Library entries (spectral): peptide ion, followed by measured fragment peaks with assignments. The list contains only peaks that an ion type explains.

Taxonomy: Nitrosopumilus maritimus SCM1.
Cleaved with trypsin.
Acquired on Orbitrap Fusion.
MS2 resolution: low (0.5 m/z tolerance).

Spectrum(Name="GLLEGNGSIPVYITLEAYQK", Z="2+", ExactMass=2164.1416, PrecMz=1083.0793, mzs=np.array([147.19, 284.25, 385.29, 509.29, 638.36, 710.36, 751.41, 823.52, 841.46, 852.48, 965.58, 1128.63, 1129.61, 1324.78, 1325.78, 1437.86]), intensities=np.array([14, 13, 9, 10, 12, 12, 9, 12, 8, 15, 9, 12, 8, 100, 85, 9]), annotation=["y(1)", "b(3)", "a(4)", "y(4)", "y(5)", "b(8)-H2O", "y(6)", "b(9)-H2O", "b(9)", "y(7)", "y(8)", "y(9)", "y(9) M+1", "y(11)", "y(11) M+1", "y(12)"])
Confidence in the match: firm